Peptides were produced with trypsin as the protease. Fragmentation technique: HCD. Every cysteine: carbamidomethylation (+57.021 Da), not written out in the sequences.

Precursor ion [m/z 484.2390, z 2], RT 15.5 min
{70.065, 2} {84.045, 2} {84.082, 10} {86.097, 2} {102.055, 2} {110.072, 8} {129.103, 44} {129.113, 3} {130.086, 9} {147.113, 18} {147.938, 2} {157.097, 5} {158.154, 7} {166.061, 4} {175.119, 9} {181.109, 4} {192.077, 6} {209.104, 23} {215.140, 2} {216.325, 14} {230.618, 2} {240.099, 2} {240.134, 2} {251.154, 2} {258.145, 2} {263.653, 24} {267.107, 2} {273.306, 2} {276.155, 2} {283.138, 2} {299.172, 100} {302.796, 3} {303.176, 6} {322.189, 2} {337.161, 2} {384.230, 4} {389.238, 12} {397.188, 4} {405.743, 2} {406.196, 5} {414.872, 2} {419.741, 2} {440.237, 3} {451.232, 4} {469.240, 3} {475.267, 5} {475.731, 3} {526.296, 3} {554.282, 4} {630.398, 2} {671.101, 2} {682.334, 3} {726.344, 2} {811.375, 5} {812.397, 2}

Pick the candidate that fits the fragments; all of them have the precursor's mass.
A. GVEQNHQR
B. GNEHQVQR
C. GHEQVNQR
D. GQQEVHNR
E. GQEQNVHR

A = GVEQNHQR.

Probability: 99%
Explained peaks:
129.103  a2
175.119  y1
110.072  H immonium
303.176  y2
157.097  b2
811.375  y6
406.196  y6²⁺
554.282  y4
397.188  b7²⁺
682.334  y5
129.113  R immonium
475.731  p-NH3²⁺
440.237  y3
258.145  a3
102.055  E immonium
84.045  E-H2O immonium